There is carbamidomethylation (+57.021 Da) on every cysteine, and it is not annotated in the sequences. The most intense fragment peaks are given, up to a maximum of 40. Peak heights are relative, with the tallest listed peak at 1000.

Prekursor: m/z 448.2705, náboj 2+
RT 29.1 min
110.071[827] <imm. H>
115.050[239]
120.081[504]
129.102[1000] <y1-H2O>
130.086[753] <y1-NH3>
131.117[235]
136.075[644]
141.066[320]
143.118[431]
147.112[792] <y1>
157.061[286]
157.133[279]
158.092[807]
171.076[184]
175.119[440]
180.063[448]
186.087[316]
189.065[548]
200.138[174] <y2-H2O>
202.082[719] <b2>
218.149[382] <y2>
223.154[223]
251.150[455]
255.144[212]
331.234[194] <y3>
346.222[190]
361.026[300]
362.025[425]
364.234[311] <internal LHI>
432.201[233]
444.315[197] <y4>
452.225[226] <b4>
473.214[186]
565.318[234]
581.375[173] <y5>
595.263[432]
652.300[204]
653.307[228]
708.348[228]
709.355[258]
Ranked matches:
1. SNLHILAK: secure, 99%
Formula: C40H70N12O11; Monoisotopic mass: 894.5287 Da; Precursor error: -2.5 ppm; Backbone bonds with an ion: 6 of 7; From protein: DNA-directed DNA polymerase (DASC09_014030, A0AAV5QIV3); Residues: 228-235; Observed mass: 894.526 Da; Residues the ladder does not order: S1-N2

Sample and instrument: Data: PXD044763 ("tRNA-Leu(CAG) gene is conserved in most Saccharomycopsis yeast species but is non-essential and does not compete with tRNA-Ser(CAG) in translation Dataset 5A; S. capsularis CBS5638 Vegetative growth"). The origin of the sample is Saccharomycopsis capsularis. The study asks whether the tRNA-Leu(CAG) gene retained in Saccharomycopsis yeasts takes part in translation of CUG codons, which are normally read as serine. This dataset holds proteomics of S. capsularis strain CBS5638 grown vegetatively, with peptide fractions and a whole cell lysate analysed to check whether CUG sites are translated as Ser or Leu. Conditions of this sample: strain: CBS5638; material: cells; time: 3 days (vegetative growth); medium: YPD agar. Peptides were produced with trypsin as the protease. Instrument = Q Exactive; fragmentation = HCD.